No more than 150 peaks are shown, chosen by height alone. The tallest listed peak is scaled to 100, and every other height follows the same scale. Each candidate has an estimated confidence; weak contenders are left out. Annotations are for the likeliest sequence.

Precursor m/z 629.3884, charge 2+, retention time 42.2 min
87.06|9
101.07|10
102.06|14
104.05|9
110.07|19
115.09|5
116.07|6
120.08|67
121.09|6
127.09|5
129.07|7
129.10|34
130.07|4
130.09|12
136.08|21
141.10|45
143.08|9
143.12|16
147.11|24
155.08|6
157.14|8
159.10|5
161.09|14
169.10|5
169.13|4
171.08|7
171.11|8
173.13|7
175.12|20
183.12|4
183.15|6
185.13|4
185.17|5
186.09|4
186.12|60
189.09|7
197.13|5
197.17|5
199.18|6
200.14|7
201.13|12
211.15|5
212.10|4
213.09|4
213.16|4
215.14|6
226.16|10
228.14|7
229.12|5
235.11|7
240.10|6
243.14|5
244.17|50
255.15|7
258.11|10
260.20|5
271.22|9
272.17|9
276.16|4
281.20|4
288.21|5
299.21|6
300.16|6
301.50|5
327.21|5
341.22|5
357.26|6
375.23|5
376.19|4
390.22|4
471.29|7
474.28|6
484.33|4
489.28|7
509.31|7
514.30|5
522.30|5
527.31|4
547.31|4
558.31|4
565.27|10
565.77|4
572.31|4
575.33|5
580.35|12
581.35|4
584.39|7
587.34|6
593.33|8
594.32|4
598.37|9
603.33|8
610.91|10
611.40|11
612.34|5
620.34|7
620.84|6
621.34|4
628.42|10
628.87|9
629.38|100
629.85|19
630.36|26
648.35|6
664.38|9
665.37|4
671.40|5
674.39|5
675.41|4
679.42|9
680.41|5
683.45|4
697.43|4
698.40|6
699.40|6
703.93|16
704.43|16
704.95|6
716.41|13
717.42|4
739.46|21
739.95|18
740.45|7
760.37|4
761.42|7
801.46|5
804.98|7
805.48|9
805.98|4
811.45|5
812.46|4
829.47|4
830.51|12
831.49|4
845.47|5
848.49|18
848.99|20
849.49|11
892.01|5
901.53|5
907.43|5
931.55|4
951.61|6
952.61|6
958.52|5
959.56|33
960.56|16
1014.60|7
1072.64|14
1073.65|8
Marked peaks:
y1	147.11
y2	244.17
y3	357.26
y4	471.29
y5	584.39
y6	683.45
y7	830.51
y8	959.56
y9	1072.64
b1	186.12
b2	299.21
b4	575.33
b5	674.39
b7	901.53
b8	1014.60
y1-H2O	129.10
y1-NH3	130.09
y2-H2O	226.16
b2-H2O	281.20
a2	271.22
int(LNL)	341.22
int(EFV)	376.19
immonium N	87.06
immonium E	102.06
immonium F	120.08
immonium F M+1	121.09
y8 M+1	960.56
y9 M+1	1073.65
Call: [+57.0215]-KIEFVLNLPK
Match confidence: 0.75
Close rivals: K[+57.0215]IEFVLNLPK (0.15)
Localization is not certain.
Neutral mass: 1256.762 Da

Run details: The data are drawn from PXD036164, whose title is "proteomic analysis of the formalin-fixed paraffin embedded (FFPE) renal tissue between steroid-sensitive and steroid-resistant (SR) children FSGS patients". Sample from Homo sapiens. Digestion of the proteins employed trypsin. The instrument in this experiment was Q Exactive HF; ions were fragmented by HCD.